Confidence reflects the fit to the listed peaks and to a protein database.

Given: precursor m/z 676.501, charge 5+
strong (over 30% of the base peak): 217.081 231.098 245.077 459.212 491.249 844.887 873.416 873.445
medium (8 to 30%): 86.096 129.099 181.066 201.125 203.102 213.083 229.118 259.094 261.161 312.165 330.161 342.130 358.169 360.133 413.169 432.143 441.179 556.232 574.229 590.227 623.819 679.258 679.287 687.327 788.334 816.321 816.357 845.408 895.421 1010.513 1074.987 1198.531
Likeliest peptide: DELTDLDQSNVTEETPEGEEHHPVADTENK (confidence 0.90)
PTMs: none
Elemental formula: C138H212N38O61
Calculated monoisotopic mass: 3377.4655 Da
Explained intensity: 64%
Bond coverage: 12 of 29
Organism: Homo sapiens
Order not shown by the fragments: D1-E2, D7-V11, T12-E14, P16-H21, P23-D26, T27-E28, N29-K30
Fragment matches: 844.887 = y15++, 245.077 = b2, 217.081 = a2, 231.098 = internal-TE, 873.445 = y8, 491.249 = y4, 459.212 = b4, 358.169 = b3, 687.327 = b6, 330.161 = a3, 86.096 = imm. L/I, 574.229 = b5, 259.094 = internal-EE, 1010.513 = y9, 201.125 = internal-VT, 261.161 = y2, 1074.987 = y19++, 556.232 = b5-H2O, 413.169 = internal-PEGE, 895.421 = y16++

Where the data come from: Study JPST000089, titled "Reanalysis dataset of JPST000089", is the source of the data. Source organism: Homo sapiens. Peptides were identified with three search engines combined by a search-engine-independent score at 1% false discovery rate. Runs appear to be repeated analyses of one cell line without experimental groups. Sample details: strain: TIG-120; material: dermal fibroblast cells. The digest was prepared with trypsin. The mass spectrometer used for acquisition was TripleTOF 5600.